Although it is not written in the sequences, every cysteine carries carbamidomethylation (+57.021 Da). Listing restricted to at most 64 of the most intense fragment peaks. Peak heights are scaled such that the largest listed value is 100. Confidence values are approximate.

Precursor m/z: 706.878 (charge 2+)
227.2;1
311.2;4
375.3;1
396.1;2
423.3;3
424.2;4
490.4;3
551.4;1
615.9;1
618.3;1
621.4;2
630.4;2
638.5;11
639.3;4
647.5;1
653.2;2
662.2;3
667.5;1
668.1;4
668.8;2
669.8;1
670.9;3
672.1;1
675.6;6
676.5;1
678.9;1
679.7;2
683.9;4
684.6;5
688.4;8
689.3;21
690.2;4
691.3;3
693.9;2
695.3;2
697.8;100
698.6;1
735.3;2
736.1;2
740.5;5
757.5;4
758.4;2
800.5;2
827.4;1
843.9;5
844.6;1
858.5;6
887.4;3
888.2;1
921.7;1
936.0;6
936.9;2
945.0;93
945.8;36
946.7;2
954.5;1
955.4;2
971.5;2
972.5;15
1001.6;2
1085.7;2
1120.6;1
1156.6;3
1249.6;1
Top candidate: CGLHVAHSYLKK
Est. probability: 90%
Modified residues: only the fixed ones; Elemental formula: C63H101N19O16S; Calculated mass: 1411.7394 Da; Matched intensity: 26%; Backbone bonds with an ion: 0 of 11; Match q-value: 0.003; Taxon: Saccharomyces cerevisiae; Observed mass: 1411.741 Da; Order not shown by the fragments: C1-K12
What each peak is:
227.2;1 ?
311.2;4 ?
375.3;1 ?
396.1;2 ?
423.3;3 ?
424.2;4 ?
490.4;3 ?
551.4;1 ?
615.9;1 ?
618.3;1 ?
621.4;2 ?
630.4;2 ?
638.5;11 y5 or b6
639.3;4 ?
647.5;1 ?
653.2;2 ?
662.2;3 ?
667.5;1 ?
668.1;4 ?
668.8;2 ?
669.8;1 ?
670.9;3 ?
672.1;1 ?
675.6;6 ?
676.5;1 ?
678.9;1 ?
679.7;2 ?
683.9;4 ?
684.6;5 ?
688.4;8 ?
689.3;21 ?
690.2;4 ?
691.3;3 ?
693.9;2 ?
695.3;2 ?
697.8;100 parent-H2O++
698.6;1 ?
735.3;2 ?
736.1;2 ?
740.5;5 ?
757.5;4 ?
758.4;2 ?
800.5;2 ?
827.4;1 ?
843.9;5 ?
844.6;1 ?
858.5;6 ?
887.4;3 ?
888.2;1 ?
921.7;1 ?
936.0;6 ?
936.9;2 ?
945.0;93 ?
945.8;36 ?
946.7;2 ?
954.5;1 ?
955.4;2 ?
971.5;2 ?
972.5;15 ?
1001.6;2 ?
1085.7;2 ?
1120.6;1 ?
1156.6;3 ?
1249.6;1 ?

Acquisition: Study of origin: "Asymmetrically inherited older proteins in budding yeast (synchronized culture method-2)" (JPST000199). The sample under study is from Saccharomyces cerevisiae. Recorded for this sample: run type: fraction series; material: mother cells; time: one synchronized cell cycle from virgin G1 cells; fraction: 11. Digestion protease: trypsin. The instrument was LTQ Orbitrap. Fragments were measured at unit resolution, so match them within 0.5 m/z.